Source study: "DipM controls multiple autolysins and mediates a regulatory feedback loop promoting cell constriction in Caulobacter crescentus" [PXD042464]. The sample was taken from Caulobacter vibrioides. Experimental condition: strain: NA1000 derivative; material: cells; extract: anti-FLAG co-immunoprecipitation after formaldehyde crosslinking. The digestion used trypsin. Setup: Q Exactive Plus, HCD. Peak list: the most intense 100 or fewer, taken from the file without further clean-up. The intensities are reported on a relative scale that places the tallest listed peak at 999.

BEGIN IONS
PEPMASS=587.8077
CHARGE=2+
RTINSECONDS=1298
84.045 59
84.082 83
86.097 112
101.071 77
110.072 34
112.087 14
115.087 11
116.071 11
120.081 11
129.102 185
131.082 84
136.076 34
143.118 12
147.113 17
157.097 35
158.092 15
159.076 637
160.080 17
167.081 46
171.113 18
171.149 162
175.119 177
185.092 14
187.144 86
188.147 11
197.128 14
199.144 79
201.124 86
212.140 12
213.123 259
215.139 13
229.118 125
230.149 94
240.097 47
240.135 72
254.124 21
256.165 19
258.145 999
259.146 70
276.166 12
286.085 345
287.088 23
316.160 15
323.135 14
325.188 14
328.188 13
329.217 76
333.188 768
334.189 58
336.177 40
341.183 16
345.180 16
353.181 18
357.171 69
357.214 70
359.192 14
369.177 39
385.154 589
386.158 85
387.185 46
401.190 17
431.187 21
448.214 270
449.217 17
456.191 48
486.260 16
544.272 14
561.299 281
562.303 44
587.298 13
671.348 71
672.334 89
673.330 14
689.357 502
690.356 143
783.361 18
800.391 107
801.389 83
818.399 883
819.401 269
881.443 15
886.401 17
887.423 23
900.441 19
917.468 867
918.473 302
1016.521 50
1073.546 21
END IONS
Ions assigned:
- y1 +R, 175.119
- y2 +T, 276.166
- y3 +G, 333.188
- y4 +D, 448.214
- y5 +I, 561.299
- y6 +Q, 689.357
- y6²⁺, 345.180
- y7 +E, 818.399
- y8 +V, 917.468
- b2 +TG, 159.076
- b3 +V, 258.145
- b4 +V, 357.214
- b5 +E, 486.260
- y1-NH3, 158.092
- y3-NH3, 316.160
- y4-NH3, 431.187
- y5-NH3, 544.272
- y6-H2O, 671.348
- y6-NH3, 672.334
- y6-H2O²⁺, 336.177
- y7-H2O, 800.391
- y7-NH3²⁺, 401.190
- y8-NH3, 900.441
- b3-H2O, 240.135
- b9-H2O, 881.443
- a2, 131.082
- a3, 230.149
- a4, 329.217
- int. GV-CO, 129.102
- int. GV, 157.097
- int. VV-CO, 171.149
- int. VV, 199.144
- int. VE-CO, 201.124
- int. VE, 229.118
- int. GVV, 256.165
- int. VVE, 328.188
- int. IDGT, 387.185
- immonium E-H2O, 84.045
- immonium L/I, 86.097
- immonium Q, 101.071
- immonium R-NH3, 112.087
- b2 iso1, 160.080
- b3 iso1, 259.146
- y3 iso1, 334.189
- y4 iso1, 449.217
- y5 iso1, 562.303
- y6 iso1, 690.356
- y7-H2O iso1, 801.389
- y7 iso1, 819.401
- y8 iso1, 918.473
Putative peptide: TGVVEQIDGTR
Conf.: secure, 99%
Next best: -
Elemental formula: C48H83N15O19 | Explained intensity: 79% | Backbone bonds with an ion: 9 of 10 | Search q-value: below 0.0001 | Order not shown by the fragments: T1-G2